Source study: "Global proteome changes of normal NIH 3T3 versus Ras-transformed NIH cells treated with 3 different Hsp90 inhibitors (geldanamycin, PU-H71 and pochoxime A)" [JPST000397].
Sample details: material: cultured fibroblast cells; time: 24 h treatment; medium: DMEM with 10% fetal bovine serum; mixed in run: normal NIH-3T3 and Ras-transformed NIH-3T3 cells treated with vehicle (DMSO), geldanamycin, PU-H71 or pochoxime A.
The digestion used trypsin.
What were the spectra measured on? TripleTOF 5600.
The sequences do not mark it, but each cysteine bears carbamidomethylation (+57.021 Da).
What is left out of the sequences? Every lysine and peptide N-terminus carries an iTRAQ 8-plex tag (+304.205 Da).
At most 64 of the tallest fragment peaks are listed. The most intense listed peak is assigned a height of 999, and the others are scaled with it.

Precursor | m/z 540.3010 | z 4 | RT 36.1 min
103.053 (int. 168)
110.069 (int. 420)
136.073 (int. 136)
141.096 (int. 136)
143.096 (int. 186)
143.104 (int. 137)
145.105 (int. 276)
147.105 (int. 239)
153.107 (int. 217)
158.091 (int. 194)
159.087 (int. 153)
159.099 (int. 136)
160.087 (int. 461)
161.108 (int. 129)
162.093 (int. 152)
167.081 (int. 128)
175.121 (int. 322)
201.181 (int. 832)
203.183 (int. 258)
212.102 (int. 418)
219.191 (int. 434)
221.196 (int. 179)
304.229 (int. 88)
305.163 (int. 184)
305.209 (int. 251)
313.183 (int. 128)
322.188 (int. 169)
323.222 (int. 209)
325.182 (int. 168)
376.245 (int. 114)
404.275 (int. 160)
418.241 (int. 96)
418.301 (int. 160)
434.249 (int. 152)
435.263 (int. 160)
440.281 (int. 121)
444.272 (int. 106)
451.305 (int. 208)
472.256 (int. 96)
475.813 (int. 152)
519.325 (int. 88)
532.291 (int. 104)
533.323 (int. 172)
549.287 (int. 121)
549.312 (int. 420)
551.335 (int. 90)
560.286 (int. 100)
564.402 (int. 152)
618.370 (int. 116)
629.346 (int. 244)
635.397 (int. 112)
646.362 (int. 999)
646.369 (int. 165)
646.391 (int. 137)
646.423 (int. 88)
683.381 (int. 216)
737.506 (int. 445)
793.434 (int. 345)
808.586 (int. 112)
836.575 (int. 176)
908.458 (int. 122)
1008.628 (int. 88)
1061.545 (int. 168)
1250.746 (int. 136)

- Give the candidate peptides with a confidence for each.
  {"KVNNADDFPNLFR": 0.99}

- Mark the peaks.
  158.091 y1-NH3+ | 175.121 y1+ | 305.163 y2-NH3+ | 305.209 whole tag | 322.188 y2+ | 418.241 y3-NH3+ | 435.263 y3+ | 472.256 int. FPNL | 475.813 b3++ | 532.291 y4-NH3+ | 549.312 y4+ | 629.346 y5-NH3+ | 646.369 y5+ | 683.381 b7++ | 737.506 b1+ | 793.434 y6+ | 808.586 a2+ | 836.575 b2+ | 908.458 y7+ | 1250.746 b6+

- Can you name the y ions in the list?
  y1, y2, y3, y4, y5, y6 and y7.